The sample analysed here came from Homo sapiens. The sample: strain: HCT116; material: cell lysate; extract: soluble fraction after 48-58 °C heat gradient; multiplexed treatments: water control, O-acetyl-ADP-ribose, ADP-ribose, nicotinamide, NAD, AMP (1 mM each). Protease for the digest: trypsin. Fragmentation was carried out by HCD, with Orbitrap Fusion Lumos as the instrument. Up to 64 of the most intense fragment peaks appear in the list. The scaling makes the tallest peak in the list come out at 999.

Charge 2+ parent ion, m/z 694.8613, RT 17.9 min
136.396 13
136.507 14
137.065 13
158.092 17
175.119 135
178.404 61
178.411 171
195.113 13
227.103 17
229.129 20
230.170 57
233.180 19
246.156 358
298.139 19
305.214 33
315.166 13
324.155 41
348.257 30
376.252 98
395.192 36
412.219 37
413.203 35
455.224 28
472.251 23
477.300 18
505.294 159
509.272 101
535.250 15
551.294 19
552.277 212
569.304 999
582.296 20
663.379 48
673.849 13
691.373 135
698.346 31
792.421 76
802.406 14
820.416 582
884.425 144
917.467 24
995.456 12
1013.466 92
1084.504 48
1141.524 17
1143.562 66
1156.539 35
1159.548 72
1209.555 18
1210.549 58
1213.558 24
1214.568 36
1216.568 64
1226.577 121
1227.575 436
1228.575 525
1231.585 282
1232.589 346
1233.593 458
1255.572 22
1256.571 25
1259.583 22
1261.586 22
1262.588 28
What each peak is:
| m/z | ion |
|---|---|
| 175.119 | y(1) |
| 246.156 | y(2) |
| 472.251 | y(4) |
| 569.304 | y(5) |
| 698.346 | y(6) |
| 884.425 | y(7) |
| 1013.466 | y(8) |
| 376.252 | b(1) |
| 505.294 | b(2) |
| 691.373 | b(3) |
| 820.416 | b(4) |
| 917.467 | b(5) |
| 1143.562 | b(7) |
| 158.092 | y(1)-NH3 |
| 229.129 | y(2)-NH3 |
| 455.224 | y(4)-NH3 |
| 551.294 | y(5)-H2O |
| 552.277 | y(5)-NH3 |
| 995.456 | y(8)-H2O |
| 802.406 | b(4)-H2O |
| 348.257 | a(1) |
| 477.300 | a(2) |
| 663.379 | a(3) |
| 792.421 | a(4) |
| 195.113 | int. PP |
| 227.103 | int. EP |
| 298.139 | int. PEA |
| 324.155 | int. EPP |
| 395.192 | int. PPEA |
| 305.214 | tag ion |
Putative peptide: (tmtpro)-AEWEPPEAR
How sure: almost certain, 99%
PTMs: a TMTpro tag on the N-terminus
Calculated mass: 1387.7057 Da
Matched intensity: 52%
Source protein: Xaa-Arg dipeptidase (PM20D2, Q8IYS1)
Taxon: Homo sapiens